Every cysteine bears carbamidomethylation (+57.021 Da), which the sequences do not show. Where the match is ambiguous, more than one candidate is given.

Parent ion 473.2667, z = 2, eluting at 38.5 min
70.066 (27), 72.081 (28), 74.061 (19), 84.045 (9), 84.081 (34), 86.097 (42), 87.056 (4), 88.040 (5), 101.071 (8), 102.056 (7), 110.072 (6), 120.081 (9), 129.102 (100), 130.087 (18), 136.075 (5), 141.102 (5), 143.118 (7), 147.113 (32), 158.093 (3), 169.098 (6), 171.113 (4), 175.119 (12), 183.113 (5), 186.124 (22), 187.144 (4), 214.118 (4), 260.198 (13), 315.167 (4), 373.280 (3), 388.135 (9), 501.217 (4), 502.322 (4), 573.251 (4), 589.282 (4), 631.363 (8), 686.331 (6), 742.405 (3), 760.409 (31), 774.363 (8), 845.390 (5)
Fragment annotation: y1-H2O 129.102, immonium L/I 86.097, immonium K-NH3 84.081, y1 147.113, y6 760.409, b2 186.124, y1-NH3 130.087, y2 260.198, int(EEE) 388.135, immonium E-H2O 84.045, y5 631.363, immonium E 102.056, b2-NH3 169.098, b6 686.331, b5 573.251, y4 502.322, int(EEEI) 501.217, b3 315.167, y3 373.280, y6-H2O 742.405
Suggested sequence: GKEEEILK
Estimated confidence: confident, 99%
Alternatives: none close
Theoretical neutral mass: 944.5179 Da | Mass error: +1.0 ppm | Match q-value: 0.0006 | Precursor neutral mass: 944.519 Da

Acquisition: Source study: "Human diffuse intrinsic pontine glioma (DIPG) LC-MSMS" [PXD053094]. Organism: Homo sapiens. Sample conditions: material: anti-Flag immunoprecipitate from whole-cell lysate; extract: Flag affinity pull-down, SDS-PAGE gel bands. Protease used: trypsin. The measurements used Q Exactive HF as the mass spectrometer and HCD for fragmentation.